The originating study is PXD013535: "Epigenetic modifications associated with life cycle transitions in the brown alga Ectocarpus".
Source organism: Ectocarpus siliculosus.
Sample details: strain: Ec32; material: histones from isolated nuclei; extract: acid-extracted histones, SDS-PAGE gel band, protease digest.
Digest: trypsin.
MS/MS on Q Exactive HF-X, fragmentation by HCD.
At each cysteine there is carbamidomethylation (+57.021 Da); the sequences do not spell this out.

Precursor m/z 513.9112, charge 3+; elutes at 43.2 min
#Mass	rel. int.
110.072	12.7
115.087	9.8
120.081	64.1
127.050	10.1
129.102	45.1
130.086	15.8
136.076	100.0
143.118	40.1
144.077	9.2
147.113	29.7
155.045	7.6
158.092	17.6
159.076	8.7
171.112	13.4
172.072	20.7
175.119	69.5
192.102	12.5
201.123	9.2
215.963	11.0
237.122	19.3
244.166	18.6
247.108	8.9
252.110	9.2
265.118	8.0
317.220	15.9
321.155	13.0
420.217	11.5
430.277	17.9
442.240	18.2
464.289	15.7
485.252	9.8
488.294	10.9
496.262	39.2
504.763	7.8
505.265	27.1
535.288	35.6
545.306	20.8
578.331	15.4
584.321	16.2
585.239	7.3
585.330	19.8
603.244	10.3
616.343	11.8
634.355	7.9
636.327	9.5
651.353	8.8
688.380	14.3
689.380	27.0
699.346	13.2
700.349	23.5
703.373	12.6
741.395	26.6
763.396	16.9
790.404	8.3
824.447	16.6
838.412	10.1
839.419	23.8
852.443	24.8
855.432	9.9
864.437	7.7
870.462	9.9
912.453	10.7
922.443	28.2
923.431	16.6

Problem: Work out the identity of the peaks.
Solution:
110.07: H immonium
120.08: F immonium
136.08: Y immonium
158.09: y1-17
175.12: y1
252.11: b2
430.28: y4
545.31: y5
585.24: b5-18
616.34: y6
703.37: y7
790.40: y8

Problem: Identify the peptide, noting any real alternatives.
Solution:
1) HNTYSFSSADAALR (99%)
Probable co-eluting peptide: NGNYNFGLK (2+, m/z 513.75): y1 147.11, b2 172.07, y3 317.22, y4 464.29, y5 578.33, y6 741.40, y7 855.43, y8 912.45